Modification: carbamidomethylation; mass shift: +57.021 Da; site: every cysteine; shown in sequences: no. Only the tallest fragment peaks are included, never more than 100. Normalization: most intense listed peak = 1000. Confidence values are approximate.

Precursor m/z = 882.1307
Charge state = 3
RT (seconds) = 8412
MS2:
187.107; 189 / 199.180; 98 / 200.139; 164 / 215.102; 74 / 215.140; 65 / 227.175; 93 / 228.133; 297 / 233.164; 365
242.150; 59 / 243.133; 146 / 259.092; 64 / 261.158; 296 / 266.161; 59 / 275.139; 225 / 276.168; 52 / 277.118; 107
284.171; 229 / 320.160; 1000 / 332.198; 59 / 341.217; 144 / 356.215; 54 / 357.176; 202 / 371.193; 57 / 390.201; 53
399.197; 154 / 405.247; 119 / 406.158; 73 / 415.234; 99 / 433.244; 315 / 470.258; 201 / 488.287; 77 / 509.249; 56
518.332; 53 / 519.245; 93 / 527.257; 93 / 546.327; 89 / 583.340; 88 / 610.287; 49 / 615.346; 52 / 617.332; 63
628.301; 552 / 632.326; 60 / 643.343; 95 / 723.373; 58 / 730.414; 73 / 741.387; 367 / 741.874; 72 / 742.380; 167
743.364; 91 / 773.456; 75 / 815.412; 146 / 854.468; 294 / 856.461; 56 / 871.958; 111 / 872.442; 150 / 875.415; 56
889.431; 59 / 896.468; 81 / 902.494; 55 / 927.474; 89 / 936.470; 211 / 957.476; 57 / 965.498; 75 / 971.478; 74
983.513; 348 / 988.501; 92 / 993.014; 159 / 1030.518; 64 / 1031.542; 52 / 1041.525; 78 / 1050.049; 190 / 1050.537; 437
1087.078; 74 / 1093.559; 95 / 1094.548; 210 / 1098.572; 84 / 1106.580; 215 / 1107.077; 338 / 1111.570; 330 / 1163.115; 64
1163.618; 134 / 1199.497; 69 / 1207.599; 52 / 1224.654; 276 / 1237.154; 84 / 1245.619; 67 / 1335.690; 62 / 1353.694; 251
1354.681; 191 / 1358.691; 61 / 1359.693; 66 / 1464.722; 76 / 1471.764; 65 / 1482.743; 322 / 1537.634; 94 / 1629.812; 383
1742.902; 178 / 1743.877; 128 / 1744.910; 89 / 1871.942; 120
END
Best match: TAFLLNIELFEELQELLTQDHK - almost certain, 99%
Formula: C121H190N28O38; Theoretical neutral mass: 2643.3796 Da; Share of listed intensity explained: 75%; Protein's organism: Cricetulus griseus; Neutral mass: 2643.370 Da
What each peak is:
| m/z | ion |
|---|---|
| 284.171 | y2 |
| 399.197 | y3 |
| 527.257 | y4 |
| 628.301 | y5 |
| 741.387 | y6 |
| 371.193 | y6^2 |
| 854.468 | y7 |
| 983.513 | y8 |
| 1111.570 | y9 |
| 1224.654 | y10 |
| 1353.694 | y11 |
| 1482.743 | y12 |
| 741.874 | y12^2 |
| 1629.812 | y13 |
| 815.412 | y13^2 |
| 1742.902 | y14 |
| 871.958 | y14^2 |
| 1871.942 | y15 |
| 936.470 | y15^2 |
| 993.014 | y16^2 |
| 1106.580 | y18^2 |
| 1163.115 | y19^2 |
| 320.160 | b3 |
| 433.244 | b4 |
| 546.327 | b5 |
| 773.456 | b7 |
| 902.494 | b8 |
| 266.161 | y2-18 |
| 509.249 | y4-18 |
| 610.287 | y5-18 |
| 723.373 | y6-18 |
| 965.498 | y8-18 |
| 1093.559 | y9-18 |
| 1094.548 | y9-17 |
| 1335.690 | y11-18 |
| 1464.722 | y12-18 |
| 927.474 | y15-18^2 |
| 1041.525 | y17-17^2 |
| 415.234 | b4-18 |
| 643.343 | b6-17 |
| 405.247 | a4 |
| 518.332 | a5 |
| 199.180 | LL-28 internal |
| 200.139 | LN-28 internal |
| 215.140 | LT internal |
| 227.175 | LL internal |
| 228.133 | LN internal |
| 233.164 | FL-28 internal |
| 242.150 | LQ internal |
| 243.133 | IE internal |
| 259.092 | EE internal |
| 261.158 | FL internal |
| 277.118 | FE internal |
| 332.198 | AFL internal |
| 341.217 | LLN internal |
| 356.215 | IEL internal |
| 357.176 | NIE internal |
| 390.201 | ELF internal |
| 406.158 | FEE internal |
| 470.258 | LNIE internal |
| 488.287 | FLLN internal |
| 519.245 | ELFE internal |
| 1107.077 | y18^2 M+1 |
| 1163.618 | y19^2 M+1 |

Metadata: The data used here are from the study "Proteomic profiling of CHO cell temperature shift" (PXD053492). Sample organism: Cricetulus griseus. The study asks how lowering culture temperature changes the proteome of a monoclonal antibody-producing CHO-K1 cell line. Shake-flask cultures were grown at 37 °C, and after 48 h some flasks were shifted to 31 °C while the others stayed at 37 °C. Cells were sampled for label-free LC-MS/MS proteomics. The proteins had been digested by trypsin. For these measurements the instrument was Orbitrap Eclipse and fragmentation was done by HCD.